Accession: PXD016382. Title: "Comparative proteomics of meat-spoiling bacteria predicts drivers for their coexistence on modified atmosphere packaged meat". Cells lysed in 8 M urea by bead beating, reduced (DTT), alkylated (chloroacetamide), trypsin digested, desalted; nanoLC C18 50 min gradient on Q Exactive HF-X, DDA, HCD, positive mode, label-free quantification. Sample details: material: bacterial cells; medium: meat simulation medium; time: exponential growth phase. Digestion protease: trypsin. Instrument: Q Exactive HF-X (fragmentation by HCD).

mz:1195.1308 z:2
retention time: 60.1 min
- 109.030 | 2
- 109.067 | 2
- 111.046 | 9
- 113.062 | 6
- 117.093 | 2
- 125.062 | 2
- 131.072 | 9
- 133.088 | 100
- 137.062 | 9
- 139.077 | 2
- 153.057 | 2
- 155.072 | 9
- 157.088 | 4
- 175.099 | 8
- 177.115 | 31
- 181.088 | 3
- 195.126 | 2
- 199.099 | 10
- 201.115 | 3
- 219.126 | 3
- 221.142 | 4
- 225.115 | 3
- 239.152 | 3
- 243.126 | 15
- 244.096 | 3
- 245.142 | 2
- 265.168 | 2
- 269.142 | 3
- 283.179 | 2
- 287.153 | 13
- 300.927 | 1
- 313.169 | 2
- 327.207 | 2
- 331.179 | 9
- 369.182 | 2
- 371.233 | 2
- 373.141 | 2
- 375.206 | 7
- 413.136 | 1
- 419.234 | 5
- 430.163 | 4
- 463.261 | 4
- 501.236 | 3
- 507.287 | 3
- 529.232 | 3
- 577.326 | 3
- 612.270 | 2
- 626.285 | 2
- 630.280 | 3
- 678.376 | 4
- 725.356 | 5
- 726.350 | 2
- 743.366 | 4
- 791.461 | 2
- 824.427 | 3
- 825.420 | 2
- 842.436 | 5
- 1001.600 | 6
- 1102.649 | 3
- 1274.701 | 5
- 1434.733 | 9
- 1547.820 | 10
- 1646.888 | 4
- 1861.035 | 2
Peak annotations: 577.326 (y5), 678.376 (y6), 791.461 (y7), 1001.600 (y9), 1102.649 (y10), 1274.701 (y12), 1434.733 (y13), 1547.820 (y14), 1646.888 (y15), 1861.035 (y17), 244.096 (b2), 373.141 (b3), 430.163 (b4), 529.232 (b5), 630.280 (b6), 743.366 (b7), 842.436 (b8), 413.136 (b4-NH3), 612.270 (b6-H2O), 725.356 (b7-H2O), 824.427 (b8-H2O), 501.236 (a5), 371.233 (GVTL internal)
Rank 1: DQEGVTLVIC[Carbamidomethyl]GDTPLLTSETIK (confidence 0.50) / DQEGVTLVIC[Carbamidomethyl]GDTPLLTSETLK (confidence 0.50)
Neutral mass: 2388.247 Da